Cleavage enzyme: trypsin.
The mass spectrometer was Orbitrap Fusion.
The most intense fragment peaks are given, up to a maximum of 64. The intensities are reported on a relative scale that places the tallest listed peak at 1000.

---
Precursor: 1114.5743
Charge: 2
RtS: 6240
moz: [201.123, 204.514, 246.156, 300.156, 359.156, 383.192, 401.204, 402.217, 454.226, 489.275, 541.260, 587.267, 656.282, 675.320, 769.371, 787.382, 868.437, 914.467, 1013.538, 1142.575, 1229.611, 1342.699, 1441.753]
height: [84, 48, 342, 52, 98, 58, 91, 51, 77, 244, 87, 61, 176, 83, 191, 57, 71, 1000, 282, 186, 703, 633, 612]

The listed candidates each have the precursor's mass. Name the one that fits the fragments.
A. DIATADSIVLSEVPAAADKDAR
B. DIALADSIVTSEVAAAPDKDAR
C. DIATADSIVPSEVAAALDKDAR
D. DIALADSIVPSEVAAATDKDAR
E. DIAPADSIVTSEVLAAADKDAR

A, sequence DIATADSIVLSEVPAAADKDAR.

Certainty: 0.99
Explained peaks: 201.123: a2, 246.156: y2, 300.156: b3, 359.156: internal DKD, 383.192: b4-H2O, 401.204: b4, 454.226: b5-H2O, 489.275: y4, 587.267: b6, 656.282: b7-H2O, 769.371: b8-H2O, 787.382: b8, 868.437: b9-H2O, 914.467: y9, 1013.538: y10, 1142.575: y11, 1229.611: y12, 1342.699: y13, 1441.753: y14